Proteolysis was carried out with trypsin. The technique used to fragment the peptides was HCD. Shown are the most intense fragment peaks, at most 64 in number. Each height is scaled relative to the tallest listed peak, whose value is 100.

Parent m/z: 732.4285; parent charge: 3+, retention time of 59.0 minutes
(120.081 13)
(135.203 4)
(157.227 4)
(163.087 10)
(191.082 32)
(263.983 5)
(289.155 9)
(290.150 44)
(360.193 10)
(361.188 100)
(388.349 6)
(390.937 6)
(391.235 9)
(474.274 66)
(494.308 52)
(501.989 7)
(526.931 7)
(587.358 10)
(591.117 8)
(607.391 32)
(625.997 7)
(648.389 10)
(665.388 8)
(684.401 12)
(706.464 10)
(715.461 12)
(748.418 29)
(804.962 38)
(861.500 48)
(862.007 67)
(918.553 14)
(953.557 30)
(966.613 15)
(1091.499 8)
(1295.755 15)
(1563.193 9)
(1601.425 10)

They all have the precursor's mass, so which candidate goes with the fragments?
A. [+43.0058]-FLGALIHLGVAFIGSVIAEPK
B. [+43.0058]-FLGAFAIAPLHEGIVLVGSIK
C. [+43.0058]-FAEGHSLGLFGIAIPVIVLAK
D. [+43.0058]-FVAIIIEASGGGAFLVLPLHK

Final answer: D, [+43.0058]-FVAIIIEASGGGAFLVLPLHK. How many b and y ions match? 2 for A, 3 for B, 1 for C and 15 for D.

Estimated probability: 99%
Peak annotations: 494.31 y4, 607.39 y5 +L, 706.46 y6 +V, 966.61 y8 +FL, 1295.76 y13, 648.39 y13++, 748.42 y15++ +EA, 804.96 y16++ +I, 861.50 y17++ +I, 953.56 y19++ +AI, 191.08 b1 +[+43.0058]-F, 290.15 b2 +V, 361.19 b3 +A, 474.27 b4 +I, 587.36 b5 +I, 163.09 a1, 120.08 immonium F, 862.01 y17++ 13C